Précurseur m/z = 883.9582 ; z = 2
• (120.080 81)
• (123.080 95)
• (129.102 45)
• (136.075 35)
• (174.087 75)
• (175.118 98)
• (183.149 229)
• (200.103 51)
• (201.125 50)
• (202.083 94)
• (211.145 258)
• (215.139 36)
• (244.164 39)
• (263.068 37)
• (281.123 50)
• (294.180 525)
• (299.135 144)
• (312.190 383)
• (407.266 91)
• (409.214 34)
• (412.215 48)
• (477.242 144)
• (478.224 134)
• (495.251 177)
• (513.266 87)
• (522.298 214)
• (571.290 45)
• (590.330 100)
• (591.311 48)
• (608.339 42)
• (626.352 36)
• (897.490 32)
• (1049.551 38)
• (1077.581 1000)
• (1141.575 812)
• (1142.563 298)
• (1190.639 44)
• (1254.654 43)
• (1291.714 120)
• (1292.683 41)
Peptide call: NSPLTIPM[Oxidation]FLDLFSR, probability 0.99
Elemental formula: C81H127N19O23S | Calculated monoisotopic mass: 1765.9073 Da | Intensity explained: 51% | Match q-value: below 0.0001 | Order not shown by the fragments: N1-S2, P7-M8, F9-D11, F13-S14
Fragment matches:
imm(F): 120.080
a2: 174.087
y1: 175.118
b2: 202.083
b3-18: 281.123
int. PLT-18: 294.180
b3: 299.135
int. PLT: 312.190
y3: 409.214
b4: 412.215
b5-18: 495.251
b5: 513.266
y4: 522.298
y9^2+: 571.290
b6-18: 608.339
b6: 626.352
y7: 897.490
y9: 1141.575
y10: 1254.654

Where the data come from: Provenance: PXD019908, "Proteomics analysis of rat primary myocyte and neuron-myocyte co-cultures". The material is from Rattus norvegicus. Proteins were digested with trypsin. The instrument in this experiment was Q Exactive.